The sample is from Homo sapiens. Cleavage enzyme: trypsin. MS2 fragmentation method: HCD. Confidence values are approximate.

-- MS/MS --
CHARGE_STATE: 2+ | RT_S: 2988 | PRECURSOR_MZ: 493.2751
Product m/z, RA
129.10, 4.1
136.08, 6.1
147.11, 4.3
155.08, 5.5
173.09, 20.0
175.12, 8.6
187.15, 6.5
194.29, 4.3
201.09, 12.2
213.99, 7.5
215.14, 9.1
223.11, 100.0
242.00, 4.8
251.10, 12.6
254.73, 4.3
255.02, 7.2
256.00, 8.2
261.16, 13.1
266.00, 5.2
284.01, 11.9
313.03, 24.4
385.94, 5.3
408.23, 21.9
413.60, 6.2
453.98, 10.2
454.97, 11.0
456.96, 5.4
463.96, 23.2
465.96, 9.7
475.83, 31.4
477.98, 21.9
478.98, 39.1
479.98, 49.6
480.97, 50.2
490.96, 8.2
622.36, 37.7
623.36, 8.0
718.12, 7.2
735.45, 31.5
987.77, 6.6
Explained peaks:
y1 +K 147.11
y2 +N 261.16
y3 +F 408.23
y5 +TI 622.36
y6 +I 735.45
b2 +SY 251.10
y1-H2O 129.10
a2 223.11
immonium Y 136.08
ID: SYITIFNK (prob. 98%)
Mods: none; Formula: C47H72N10O13; Calculated monoisotopic mass: 984.5280 Da; Precursor error: +7.7 ppm; Share of listed intensity explained: 35%; Protein's organism: Homo sapiens; Residues the ladder does not order: S1-Y2, T4-I5